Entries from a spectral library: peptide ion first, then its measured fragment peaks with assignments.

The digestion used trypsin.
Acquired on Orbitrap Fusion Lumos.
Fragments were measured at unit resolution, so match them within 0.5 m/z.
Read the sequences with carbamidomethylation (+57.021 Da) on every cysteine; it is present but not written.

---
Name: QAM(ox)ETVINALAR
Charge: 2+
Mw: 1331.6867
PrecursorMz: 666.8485
productMz: [110.22,129.21,130.17,136.18,147.17,155.14,171.28,172.20,175.20,178.20,182.18,183.20,185.24,186.27,200.24,201.24,203.25,204.23,207.29,211.24,213.27,221.23,228.19,229.18,231.23,235.22,245.20,246.21,249.18,259.20,267.22,274.27,277.17,316.30,330.24,334.21,340.27,342.23,349.31,359.31,360.21,373.34,375.26,382.29,389.29,400.34,403.21,421.26,430.33,431.28,439.37,458.25,459.27,467.29,478.36,486.30,487.41,488.42,495.30,496.33,499.34,504.26,542.29,544.37,560.29,600.49,601.48,603.26,617.27,618.38,625.86,626.54,635.15,636.30,641.28,649.06,657.70,658.51,697.51,698.45,756.51,811.52,812.47,834.40,838.57,857.58,858.47,874.55,887.58,912.62,933.47,986.61,999.61,1038.59,1039.52,1056.59,1057.62,1069.61,1105.59,1133.65]
I: [197,130,68,294,93,68,51,77,235,58,132,78,63,74,122,92,92,195,61,54,55,83,146,76,302,65,63,109,664,214,70,106,223,97,322,173,65,63,79,74,122,102,56,54,80,271,68,61,107,51,77,59,112,89,64,68,163,130,155,65,86,80,172,287,63,112,77,60,98,67,372,88,72,50,84,124,999,145,961,97,346,346,62,110,229,287,52,62,56,294,120,225,160,55,50,596,117,134,55,65]
label: [null,null,null,null,null,null,null,"a2","y1",null,"b2-H2O",null,null,null,"b2",null,null,null,null,null,null,null,"y2-H2O",null,null,null,null,"y2",null,null,null,null,null,null,"b3-NH3",null,null,"y3-NH3",null,"y3",null,null,null,null,null,null,null,null,"y4",null,null,"b4-H2O","b4-NH3",null,null,null,null,null,null,null,null,null,null,"y5","b5-NH3",null,null,null,null,null,null,null,null,null,null,null,"p-H2O^2",null,null,null,"y7",null,null,null,null,"y8","y8 13C",null,null,null,null,"y9",null,null,null,null,null,"b10-H2O",null,"y10"]
Posterior probability: 99%

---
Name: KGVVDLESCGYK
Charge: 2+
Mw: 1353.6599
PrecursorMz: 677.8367
productMz: [110.16,129.18,130.12,136.06,143.15,147.10,157.09,168.15,169.08,171.14,175.15,183.16,186.10,187.20,191.14,199.22,201.15,211.17,213.20,219.14,227.26,228.22,229.16,230.21,239.20,240.16,245.22,257.15,258.17,260.23,261.18,267.18,268.30,283.25,284.15,285.25,302.20,304.18,305.19,310.24,315.24,332.18,339.26,355.44,356.28,358.16,367.28,371.28,377.22,381.25,383.29,384.27,385.13,399.22,400.23,401.23,417.24,418.18,419.21,420.19,433.29,440.34,445.38,449.36,450.36,451.29,471.29,477.49,481.38,482.31,489.34,499.28,527.23,536.15,557.06,595.36,612.41,613.47,614.34,615.37,634.25,645.89,660.29,669.11,741.42,743.28,828.55,856.38,857.39,953.47,954.48,971.45,972.37,1045.54,1070.47,1071.56,1169.57,1208.55,1226.62,1227.62]
I: [213,999,251,325,116,281,123,80,219,154,200,220,167,63,75,153,130,121,123,80,82,68,291,810,101,75,74,187,78,117,100,193,172,66,396,312,186,89,64,192,64,104,96,63,258,68,232,150,202,72,67,272,87,75,73,75,65,74,260,67,117,110,101,75,78,70,85,69,67,84,77,192,266,65,72,62,105,120,503,64,91,128,203,577,152,229,67,336,76,104,79,573,131,155,451,91,116,73,356,73]
label: [null,"y1-H2O",null,"immonium Y",null,"y1",null,"b2-H2O","b2-NH3",null,null,null,"b2",null,null,null,null,null,null,null,null,null,null,null,null,null,null,"a3",null,null,null,"b3-H2O",null,null,null,null,null,null,null,"y2",null,null,null,null,"a4",null,"b4-NH3 or y3",null,null,null,null,"b4","b4 13C",null,null,null,null,null,null,null,null,null,null,null,null,null,"a5",null,"b5-H2O","b5-NH3",null,"b5","y4",null,null,"b6-NH3","b6",null,"y5","y5 13C",null,null,null,"p-H2O^2","b7","y6","b8","y7","y7 13C",null,null,"y8","y8 13C","b10","y9","y9 13C","y10",null,"y11","y11 13C"]
Posterior probability: 99%

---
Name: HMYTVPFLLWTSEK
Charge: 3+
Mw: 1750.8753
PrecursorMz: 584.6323
productMz: [110.19,120.23,129.16,130.20,136.16,147.20,159.07,169.13,171.19,173.19,175.18,183.16,185.18,187.11,193.17,197.27,199.20,201.18,211.17,213.30,215.23,216.22,217.24,227.23,228.18,229.17,241.19,242.13,243.23,244.19,245.26,246.19,258.11,269.16,270.12,300.25,312.24,316.23,322.36,324.27,325.24,339.23,340.23,342.22,355.24,357.21,358.19,363.18,365.27,382.28,414.25,428.29,432.21,435.59,436.23,438.25,439.11,443.27,453.28,455.29,464.24,469.23,470.24,471.26,485.27,498.52,499.36,515.22,527.27,533.31,537.72,539.41,549.16,556.33,560.76,566.35,567.29,569.29,575.57,576.42,578.76,604.28,614.31,632.33,633.27,643.27,644.27,650.34,651.45,695.47,763.37,768.79,783.30,785.35,786.34,858.41,870.49,876.42,1023.55,1120.58]
I: [464,397,390,246,277,237,315,205,289,285,315,433,296,277,181,174,211,317,251,161,176,197,338,224,233,273,161,180,193,202,361,182,181,380,188,178,195,169,166,258,189,187,248,175,220,402,488,392,275,204,242,251,165,249,199,176,184,217,280,175,498,191,163,588,230,351,202,464,167,351,233,194,166,487,206,505,463,184,351,211,223,199,519,999,174,261,222,902,214,164,633,292,187,421,253,182,205,802,169,171]
label: ["immonium H","immonium F","y1-H2O",null,"immonium Y","y1","immonium W",null,null,null,null,null,null,null,null,null,null,null,null,null,null,null,null,null,null,null,null,null,null,null,null,null,null,"b2",null,null,null,null,null,null,null,null,null,null,null,null,null,"y3","b6^2",null,null,null,"b3",null,null,null,null,null,null,null,"y4",null,null,null,null,null,null,"b4-H2O",null,"b4",null,null,null,null,"y9^2",null,null,null,null,null,"p-H2O^3","a5","b5-H2O","b5",null,null,null,"y5","y5 13C","b11^2","y6",null,null,null,null,null,null,"b7 or y7","y8","y9"]
Posterior probability: 99%

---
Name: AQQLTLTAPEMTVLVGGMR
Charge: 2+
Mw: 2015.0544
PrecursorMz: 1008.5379
productMz: [101.18,110.02,120.16,129.14,130.03,136.15,147.22,169.17,175.18,183.13,185.27,197.18,199.38,200.23,201.16,224.24,226.26,227.24,228.21,240.14,242.26,243.21,244.09,254.18,256.18,257.17,266.16,270.26,272.28,284.21,285.13,298.25,325.26,326.28,328.26,338.30,339.31,343.20,345.27,355.23,356.30,367.24,385.17,387.23,389.24,397.27,398.25,399.18,413.28,420.25,426.43,427.29,435.63,437.36,441.38,453.33,454.37,459.20,460.24,470.29,475.45,482.39,488.34,507.23,524.26,525.40,542.42,561.17,571.17,572.27,574.28,575.46,589.12,598.37,626.62,632.38,671.52,678.44,687.37,703.36,799.44,802.49,814.27,875.46,914.52,944.49,953.63,959.51,963.40,976.47,977.55,978.52,999.72,1089.49,1091.58,1189.63,1190.63,1260.64,1361.67,1474.79]
I: [152,398,263,809,178,381,215,172,383,357,213,320,265,431,190,150,202,279,158,206,308,165,210,284,151,194,162,177,380,316,178,176,334,187,629,152,265,216,237,327,223,195,218,195,172,379,251,172,175,371,185,204,167,169,244,169,190,165,226,172,166,191,155,155,320,189,167,151,172,173,171,181,158,194,231,151,179,194,180,387,213,155,317,153,151,155,177,150,151,176,353,190,334,150,162,999,401,422,403,150]
label: [null,null,null,null,null,null,null,null,"y1","b2-NH3",null,null,null,"b2",null,null,null,null,null,null,null,null,null,null,null,null,null,null,null,null,null,null,null,null,"b3",null,null,null,"y3-H2O",null,null,null,null,null,null,null,null,null,"a4","y4",null,null,null,null,"b4",null,null,null,null,null,null,"y9^2",null,null,"b5-H2O",null,"b5",null,null,null,null,null,null,null,null,"y6",null,null,null,null,"a8",null,null,null,null,null,null,null,null,null,null,null,"p-H2O^2",null,null,"y11","y11 13C","y12","y13","y14"]
Posterior probability: 99%

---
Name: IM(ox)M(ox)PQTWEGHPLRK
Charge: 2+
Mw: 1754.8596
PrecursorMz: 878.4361
productMz: [110.23,115.15,129.10,130.16,136.22,143.06,147.25,157.09,175.12,180.12,181.15,185.15,186.15,197.17,203.16,213.19,226.15,231.26,244.11,252.17,261.14,262.19,282.22,295.08,299.28,300.22,303.24,309.16,317.28,326.23,327.31,328.24,343.21,344.18,345.31,362.28,363.39,371.17,385.31,408.29,409.29,416.18,417.34,433.36,434.29,496.31,497.34,513.46,514.38,517.36,562.87,567.51,579.48,582.68,602.44,610.53,611.34,618.67,643.86,650.55,653.17,666.67,675.26,694.46,707.46,708.38,716.68,722.53,729.10,732.21,739.70,740.46,748.51,749.41,750.59,755.40,758.28,774.57,782.77,790.39,814.93,815.89,822.59,834.54,836.53,837.59,838.52,844.30,846.98,848.02,856.58,860.48,861.58,870.02,1022.66,1023.66,1123.60,1124.64,1348.81,1349.85]
I: [106,93,167,99,152,178,234,123,230,659,128,189,94,149,94,107,177,136,150,93,999,194,106,115,99,251,188,126,147,97,173,119,112,322,143,106,97,96,151,300,161,119,120,132,97,146,152,783,361,94,171,117,106,94,108,94,180,132,104,157,145,118,945,99,495,351,519,126,142,124,142,100,202,210,173,122,150,115,171,208,957,186,171,120,287,265,116,103,915,135,99,264,284,400,180,232,125,210,120,341]
label: ["immonium H",null,null,null,null,null,"y1",null,null,null,null,null,null,null,null,null,null,null,null,null,"b2",null,null,null,null,null,"y2",null,null,null,null,null,null,null,null,null,null,null,null,"b3",null,null,null,null,null,null,null,"y4","y4 13C",null,null,null,null,null,null,null,null,null,null,"y5",null,null,"y11^2",null,"y6",null,null,null,null,null,null,null,"y12^2",null,null,null,null,null,null,null,null,null,null,null,"y7",null,null,null,null,null,null,null,null,null,"y8",null,"y9",null,"y11",null]
Posterior probability: 99%